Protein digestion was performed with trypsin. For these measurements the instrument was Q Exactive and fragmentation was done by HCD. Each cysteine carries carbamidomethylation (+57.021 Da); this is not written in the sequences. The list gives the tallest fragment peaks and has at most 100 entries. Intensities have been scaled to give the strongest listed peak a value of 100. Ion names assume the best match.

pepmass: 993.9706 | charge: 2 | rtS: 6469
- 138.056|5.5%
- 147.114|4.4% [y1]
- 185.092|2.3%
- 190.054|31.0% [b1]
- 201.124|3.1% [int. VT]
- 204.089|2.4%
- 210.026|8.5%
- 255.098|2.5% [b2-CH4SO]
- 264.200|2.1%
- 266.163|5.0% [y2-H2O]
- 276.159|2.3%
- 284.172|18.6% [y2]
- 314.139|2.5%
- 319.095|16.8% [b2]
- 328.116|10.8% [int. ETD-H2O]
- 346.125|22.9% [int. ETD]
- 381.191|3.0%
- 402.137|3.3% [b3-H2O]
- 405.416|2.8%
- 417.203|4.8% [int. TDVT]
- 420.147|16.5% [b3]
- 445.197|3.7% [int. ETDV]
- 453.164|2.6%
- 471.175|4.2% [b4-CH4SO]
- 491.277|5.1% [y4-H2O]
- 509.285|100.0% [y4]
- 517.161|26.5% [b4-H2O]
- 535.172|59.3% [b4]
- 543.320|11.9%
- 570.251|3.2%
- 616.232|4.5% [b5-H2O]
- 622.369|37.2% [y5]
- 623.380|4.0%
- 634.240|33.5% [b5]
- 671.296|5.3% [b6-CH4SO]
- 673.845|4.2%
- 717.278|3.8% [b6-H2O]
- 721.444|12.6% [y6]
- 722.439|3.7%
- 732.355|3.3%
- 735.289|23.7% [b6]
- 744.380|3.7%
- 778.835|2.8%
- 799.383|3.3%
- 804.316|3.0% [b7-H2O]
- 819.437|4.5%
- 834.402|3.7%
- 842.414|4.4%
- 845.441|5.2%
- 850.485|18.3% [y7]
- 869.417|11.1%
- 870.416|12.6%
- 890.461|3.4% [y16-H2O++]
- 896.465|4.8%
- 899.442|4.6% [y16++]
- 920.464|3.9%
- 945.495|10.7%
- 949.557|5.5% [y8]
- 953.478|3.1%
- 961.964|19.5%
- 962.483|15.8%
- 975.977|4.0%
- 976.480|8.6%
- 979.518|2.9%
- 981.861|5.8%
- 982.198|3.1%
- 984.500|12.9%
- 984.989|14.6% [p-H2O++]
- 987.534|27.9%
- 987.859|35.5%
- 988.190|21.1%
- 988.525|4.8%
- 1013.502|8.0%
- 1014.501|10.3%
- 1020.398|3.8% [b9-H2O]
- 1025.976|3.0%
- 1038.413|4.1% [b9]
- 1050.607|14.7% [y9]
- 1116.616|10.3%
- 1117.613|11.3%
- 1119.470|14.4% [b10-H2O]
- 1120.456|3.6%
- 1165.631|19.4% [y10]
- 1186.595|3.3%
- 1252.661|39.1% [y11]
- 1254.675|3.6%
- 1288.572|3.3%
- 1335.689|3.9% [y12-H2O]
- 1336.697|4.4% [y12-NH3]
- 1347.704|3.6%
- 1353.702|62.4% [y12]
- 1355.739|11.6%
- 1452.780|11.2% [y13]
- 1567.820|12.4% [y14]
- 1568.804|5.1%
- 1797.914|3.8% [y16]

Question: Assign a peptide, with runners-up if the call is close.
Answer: (ac)-M(ox)ETDVTSDTVEVLPQHK (confidence 0.99)